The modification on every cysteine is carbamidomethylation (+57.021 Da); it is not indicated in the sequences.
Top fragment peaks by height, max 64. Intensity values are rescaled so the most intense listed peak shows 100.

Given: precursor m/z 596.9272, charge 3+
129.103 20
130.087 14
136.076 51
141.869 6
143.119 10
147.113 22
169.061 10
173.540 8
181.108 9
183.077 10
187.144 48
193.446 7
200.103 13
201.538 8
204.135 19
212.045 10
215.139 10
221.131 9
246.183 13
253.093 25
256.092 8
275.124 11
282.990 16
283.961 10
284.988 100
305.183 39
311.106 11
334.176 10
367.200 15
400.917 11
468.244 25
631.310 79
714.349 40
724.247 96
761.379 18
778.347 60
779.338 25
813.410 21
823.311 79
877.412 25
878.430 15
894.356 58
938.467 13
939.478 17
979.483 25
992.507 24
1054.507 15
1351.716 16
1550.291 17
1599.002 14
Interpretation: EGSGCHNVAVM[+15.9949]YYTGK
Confidence: 90%
Elemental formula: C75H113N21O26S2
Monoisotopic mass: 1787.7607 Da
Backbone bonds with an ion: 7 of 15
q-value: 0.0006
From protein: Putative beta-lactamase HcpD (hcpD, Q9ZMS0)
Location: 239-254
Neutral mass: 1787.760 Da
Marked peaks: 129.103 = y1-18, 130.087 = y1-17, 136.076 = imm. Y, 147.113 = y1, 169.061 = b2-18, 204.135 = y2, 256.092 = b3-18, 305.183 = y3, 311.106 = internal-M[+15.9949]Y, 468.244 = y4, 631.310 = y5, 714.349 = y6-64, 724.247 = b7-18, 778.347 = y6, 813.410 = y7-64, 823.311 = b8-18, 877.412 = y7, 894.356 = b9-18

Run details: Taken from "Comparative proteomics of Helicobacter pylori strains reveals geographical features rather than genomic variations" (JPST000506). Recorded for this sample: organism: Helicobacter pylori. Proteins were subjected to digestion with trypsin.